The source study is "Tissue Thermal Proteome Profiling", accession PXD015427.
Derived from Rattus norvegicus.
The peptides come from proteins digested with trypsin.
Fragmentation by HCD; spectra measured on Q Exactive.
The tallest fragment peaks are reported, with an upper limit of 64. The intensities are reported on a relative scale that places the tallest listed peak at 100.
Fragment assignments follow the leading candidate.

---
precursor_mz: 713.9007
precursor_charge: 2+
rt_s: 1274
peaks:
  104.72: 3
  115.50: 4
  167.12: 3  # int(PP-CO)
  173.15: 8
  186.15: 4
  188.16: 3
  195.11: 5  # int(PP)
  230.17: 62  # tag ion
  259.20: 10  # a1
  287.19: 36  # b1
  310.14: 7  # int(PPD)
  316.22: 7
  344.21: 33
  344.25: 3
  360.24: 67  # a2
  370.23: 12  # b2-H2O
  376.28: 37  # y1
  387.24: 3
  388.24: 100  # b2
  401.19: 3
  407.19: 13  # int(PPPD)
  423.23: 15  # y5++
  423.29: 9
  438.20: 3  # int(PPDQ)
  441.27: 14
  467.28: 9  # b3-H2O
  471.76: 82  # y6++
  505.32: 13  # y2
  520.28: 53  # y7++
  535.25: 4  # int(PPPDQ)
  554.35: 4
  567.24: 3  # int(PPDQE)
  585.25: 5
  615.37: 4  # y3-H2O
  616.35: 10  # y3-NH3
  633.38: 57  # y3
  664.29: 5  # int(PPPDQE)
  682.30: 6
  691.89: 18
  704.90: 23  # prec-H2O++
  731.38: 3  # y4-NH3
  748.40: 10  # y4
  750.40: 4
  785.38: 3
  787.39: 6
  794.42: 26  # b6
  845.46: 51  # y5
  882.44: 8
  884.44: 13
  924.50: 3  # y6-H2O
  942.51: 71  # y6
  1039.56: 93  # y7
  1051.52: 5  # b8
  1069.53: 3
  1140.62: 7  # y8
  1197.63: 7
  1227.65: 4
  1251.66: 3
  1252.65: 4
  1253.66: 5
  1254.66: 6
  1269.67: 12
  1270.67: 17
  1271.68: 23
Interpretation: [TMT6plex]-GTPPPDQEK[TMT6plex], confident
Molecular formula: C57[13C]8H105N13[15N]2O20; Mass error: -0.1 ppm; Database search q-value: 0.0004; Source protein: Serine beta-lactamase-like protein LACTB, mitochondrial (Lactb, D3ZFJ6); Species: Rattus norvegicus; Observed mass: 1425.787 Da